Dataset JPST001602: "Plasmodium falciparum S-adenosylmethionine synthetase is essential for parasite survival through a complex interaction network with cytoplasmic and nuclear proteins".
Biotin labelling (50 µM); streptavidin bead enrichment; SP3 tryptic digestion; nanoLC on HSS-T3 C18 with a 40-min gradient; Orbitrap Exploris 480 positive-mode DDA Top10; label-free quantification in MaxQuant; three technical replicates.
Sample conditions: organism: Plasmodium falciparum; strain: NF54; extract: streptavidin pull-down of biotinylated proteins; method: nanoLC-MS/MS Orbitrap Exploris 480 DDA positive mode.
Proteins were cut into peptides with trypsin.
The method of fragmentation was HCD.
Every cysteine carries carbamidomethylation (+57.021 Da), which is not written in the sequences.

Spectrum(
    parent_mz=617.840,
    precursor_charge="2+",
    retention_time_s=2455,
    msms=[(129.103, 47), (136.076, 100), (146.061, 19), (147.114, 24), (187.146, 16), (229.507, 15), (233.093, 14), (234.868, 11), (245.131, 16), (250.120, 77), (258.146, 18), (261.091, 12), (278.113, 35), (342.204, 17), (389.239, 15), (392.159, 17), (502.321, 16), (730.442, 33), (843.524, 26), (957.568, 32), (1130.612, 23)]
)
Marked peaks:
y1-H2O	129.103
immonium Y	136.076
y1	147.114
a2	250.120
y2-H2O	258.146
b2-NH3	261.091
b2	278.113
internal ILD	342.204
y3	389.239
b3	392.159
y4	502.321
y6	730.442
y7	843.524
y8	957.568
Leading candidate: NYNILDLLEK (99%)
Elemental formula: C56H91N13O18
Calculated monoisotopic mass: 1233.6605 Da
Backbone bonds with an ion: 6 of 9
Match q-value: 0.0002
Neutral mass: 1233.665 Da
Order taken from the database: N1-Y2, L5-D6, L8-E9